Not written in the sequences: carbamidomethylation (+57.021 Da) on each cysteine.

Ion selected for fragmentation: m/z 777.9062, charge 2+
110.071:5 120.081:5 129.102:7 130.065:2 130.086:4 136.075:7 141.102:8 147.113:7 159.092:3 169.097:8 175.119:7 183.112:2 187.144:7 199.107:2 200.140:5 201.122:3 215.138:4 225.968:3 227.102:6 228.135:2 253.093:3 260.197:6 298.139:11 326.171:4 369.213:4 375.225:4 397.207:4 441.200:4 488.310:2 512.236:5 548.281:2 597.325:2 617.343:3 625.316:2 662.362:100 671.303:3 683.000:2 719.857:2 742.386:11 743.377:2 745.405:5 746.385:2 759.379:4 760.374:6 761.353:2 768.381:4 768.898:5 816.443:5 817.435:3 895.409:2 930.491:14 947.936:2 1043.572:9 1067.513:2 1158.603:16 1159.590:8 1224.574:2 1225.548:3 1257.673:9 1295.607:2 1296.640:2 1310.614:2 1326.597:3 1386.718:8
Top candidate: APEVDINAQEIDIK, probability 99%
Chemical formula: C67H111N17O25; Precursor mass error: +2.7 ppm; Matched intensity: 44%; Bonds covered: 13 of 13; Protein: Putative neuroblast differentiation-associated protein AHNAK (SMAX5B_002464, A0A2U9C6B7); Location: 547-560; Species: Scophthalmus maximus; Precursor neutral mass: 1553.798 Da; Order not shown by the fragments: none
Peak assignments: y1 147.113, y2 260.197, y3 375.225, y4 488.310, y5 617.343, y6 745.405, y7 816.443, y8 930.491, y9 1043.572, y10 1158.603, y11 1257.673, y12 1386.718, y13 2+ 742.386, b2 169.097, b3 298.139, b4 397.207, b5 512.236, b6 625.316, b10 1067.513, b12 1295.607, y1-H2O 129.102, y1-NH3 130.086, a2 141.102, a4 369.213, a6 597.325, prec-H2O 2+ 768.898, int. PEV 326.171, int. PEVD 441.200

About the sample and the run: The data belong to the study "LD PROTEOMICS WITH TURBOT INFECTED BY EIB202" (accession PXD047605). The sample is from Scophthalmus maximus. Liver homogenised in sucrose buffer, lipid droplets purified by ultracentrifugation and washing, proteins extracted; 4D label-free LC-MS/MS on Q Exactive HF. Recorded for this sample: material: liver lipid droplets; time: 48 hours post-injection; treatment: PBS injection (control). The enzyme used for digestion was trypsin. MS2 spectra: HCD, acquired on Q Exactive HF.